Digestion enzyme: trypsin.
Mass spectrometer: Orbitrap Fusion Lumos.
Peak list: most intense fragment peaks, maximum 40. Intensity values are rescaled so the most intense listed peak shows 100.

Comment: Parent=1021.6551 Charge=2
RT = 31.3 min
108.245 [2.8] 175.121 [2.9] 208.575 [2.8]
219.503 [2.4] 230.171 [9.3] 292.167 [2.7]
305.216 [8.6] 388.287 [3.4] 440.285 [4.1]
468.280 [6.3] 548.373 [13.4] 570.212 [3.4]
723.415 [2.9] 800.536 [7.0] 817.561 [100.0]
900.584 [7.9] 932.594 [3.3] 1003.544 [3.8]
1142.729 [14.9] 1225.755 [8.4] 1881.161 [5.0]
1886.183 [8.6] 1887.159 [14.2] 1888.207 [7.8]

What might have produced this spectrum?
[+304.2071]-YK[+304.2071]PLDLRPK[+304.2071], 99%

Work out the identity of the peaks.
ion	m/z
intact tag	305.216
a1	440.285
b1	468.280
y2	548.373
y4-NH3	800.536
y4	817.561
b2	900.584
y5	932.594
y7	1142.729
b5	1225.755

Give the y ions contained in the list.
y2, y4, y5 and y7.

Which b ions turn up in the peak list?
b1, b2 and b5.